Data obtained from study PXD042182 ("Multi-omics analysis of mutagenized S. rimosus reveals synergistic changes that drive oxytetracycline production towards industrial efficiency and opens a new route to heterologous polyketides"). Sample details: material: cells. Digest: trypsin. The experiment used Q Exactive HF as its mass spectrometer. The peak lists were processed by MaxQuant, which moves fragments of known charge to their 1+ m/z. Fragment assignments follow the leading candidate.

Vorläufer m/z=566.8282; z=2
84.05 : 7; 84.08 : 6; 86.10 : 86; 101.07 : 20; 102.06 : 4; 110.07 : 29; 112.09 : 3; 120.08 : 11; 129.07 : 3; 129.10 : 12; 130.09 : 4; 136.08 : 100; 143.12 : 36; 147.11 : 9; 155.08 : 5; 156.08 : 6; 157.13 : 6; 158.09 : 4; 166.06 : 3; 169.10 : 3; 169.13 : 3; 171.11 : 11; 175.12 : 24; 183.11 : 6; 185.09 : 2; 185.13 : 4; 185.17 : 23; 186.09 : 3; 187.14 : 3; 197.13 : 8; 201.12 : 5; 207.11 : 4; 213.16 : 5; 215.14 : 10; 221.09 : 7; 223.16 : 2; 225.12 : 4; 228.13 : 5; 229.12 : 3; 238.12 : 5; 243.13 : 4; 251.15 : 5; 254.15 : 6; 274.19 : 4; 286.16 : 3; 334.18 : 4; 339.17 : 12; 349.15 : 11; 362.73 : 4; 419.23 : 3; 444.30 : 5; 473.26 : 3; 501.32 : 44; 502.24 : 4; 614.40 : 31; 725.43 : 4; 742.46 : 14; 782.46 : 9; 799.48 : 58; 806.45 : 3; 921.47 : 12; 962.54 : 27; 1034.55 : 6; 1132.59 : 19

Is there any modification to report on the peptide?
None to report.

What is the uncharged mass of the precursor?
1131.642 Da; that is (m/z − 1.00728) times 2.

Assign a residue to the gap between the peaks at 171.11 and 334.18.
A difference of 163.07 is observed; it matches tyrosine (Y), residue mass 163.06.

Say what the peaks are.
imm. Y at 136.08, imm. L/I at 86.10, y8 at 799.48, y5 at 501.32, a2 at 143.12, y6 at 614.40, y9 at 962.54, y1 at 175.12, internal LV-CO at 185.17, imm. Q at 101.07, y7 at 742.46, b2 at 171.11, internal YGQ at 349.15, y8-NH3 at 782.46, imm. Q-NH3 at 84.05, internal YG at 221.09, internal LGG at 228.13, internal LV at 213.16, y4 at 444.30, y1-NH3 at 158.09, y2 at 274.19, y7-NH3 at 725.43, b3 at 334.18, internal GQ at 186.09, imm. R-NH3 at 112.09

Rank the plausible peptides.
{"GLYGQLGGLVR": "99%"}

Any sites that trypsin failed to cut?
No missed sites.

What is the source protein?
C-methyltransferase CouO (couO2, A0ABY3YZ07), residues 135 to 145.

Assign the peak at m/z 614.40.
m/z 614.40 is due to y6, that is, the last 6 residues (LGGLVR), charge 1+.

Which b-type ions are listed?
b2 and b3.